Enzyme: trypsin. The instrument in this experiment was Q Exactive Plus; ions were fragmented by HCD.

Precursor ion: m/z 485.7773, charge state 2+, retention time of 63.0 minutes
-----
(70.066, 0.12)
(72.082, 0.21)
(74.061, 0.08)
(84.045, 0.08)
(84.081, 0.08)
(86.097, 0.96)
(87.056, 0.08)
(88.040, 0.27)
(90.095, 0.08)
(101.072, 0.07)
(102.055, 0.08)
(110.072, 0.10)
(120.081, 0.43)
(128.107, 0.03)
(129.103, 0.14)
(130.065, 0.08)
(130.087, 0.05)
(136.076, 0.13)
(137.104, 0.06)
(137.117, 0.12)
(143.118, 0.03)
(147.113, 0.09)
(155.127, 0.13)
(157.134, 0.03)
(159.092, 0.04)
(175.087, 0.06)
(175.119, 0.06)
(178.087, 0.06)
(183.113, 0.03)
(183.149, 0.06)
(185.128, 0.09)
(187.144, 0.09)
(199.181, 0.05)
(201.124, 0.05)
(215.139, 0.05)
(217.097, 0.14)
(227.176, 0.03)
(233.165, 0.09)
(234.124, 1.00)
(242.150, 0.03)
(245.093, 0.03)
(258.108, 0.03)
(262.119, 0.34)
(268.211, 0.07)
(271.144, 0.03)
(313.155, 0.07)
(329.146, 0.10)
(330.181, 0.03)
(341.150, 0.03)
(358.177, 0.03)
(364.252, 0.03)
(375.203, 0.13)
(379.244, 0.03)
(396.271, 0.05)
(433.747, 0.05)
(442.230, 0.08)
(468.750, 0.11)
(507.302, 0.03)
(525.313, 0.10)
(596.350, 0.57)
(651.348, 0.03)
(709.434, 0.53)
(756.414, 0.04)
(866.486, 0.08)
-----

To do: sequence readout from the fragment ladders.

Neutral mass 969.540 Da (precursor m/z 485.7773, 2+).

Reading the y ions from the C-terminus, with water plus a proton (19.018) as the start:
y1 155.127: +136.109 = K(+8.01)
y2 268.211: +113.084 = L/I
y3 396.271: +128.060 = Q
y4 525.313: +129.042 = E
y5 596.350: +71.037 = A
y6 709.434: +113.084 = L/I
Final y -> MH+: 261.11 = possibly F + N (order not shown)

b series from the N-terminal end, starting value H+ (1.007):
b2 262.119: +261.112 = possibly F + N (order not shown)
b3 375.203: +113.084 = L/I

Together the steps give (261.112 Da)LAEQLK(+8), with each open stretch written as its mass. Mass does not tell L from I, so L stands for either.

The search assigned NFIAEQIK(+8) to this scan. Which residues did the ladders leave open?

261.112: NF, 261.111 by calculation
Whole peptide: calculated 969.537 Da, measured 969.540.

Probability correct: 99%
What each peak is: 84.045 immonium E-H2O; 86.097 immonium L/I; 87.056 a1+; 101.072 immonium Q; 102.055 immonium E; 120.081 immonium F; 137.117 y1-H2O+; 155.127 y1+; 157.134 internal IA-CO; 185.128 internal IA; 234.124 a2+; 242.150 internal QI; 245.093 b2-NH3+; 258.108 internal EQ; 262.119 b2+; 268.211 y2+; 329.146 internal AEQ; 358.177 b3-NH3+; 375.203 b3+; 379.244 y3-NH3+; 396.271 y3+; 442.230 internal IAEQ; 507.302 y4-H2O+; 525.313 y4+; 596.350 y5+; 709.434 y6+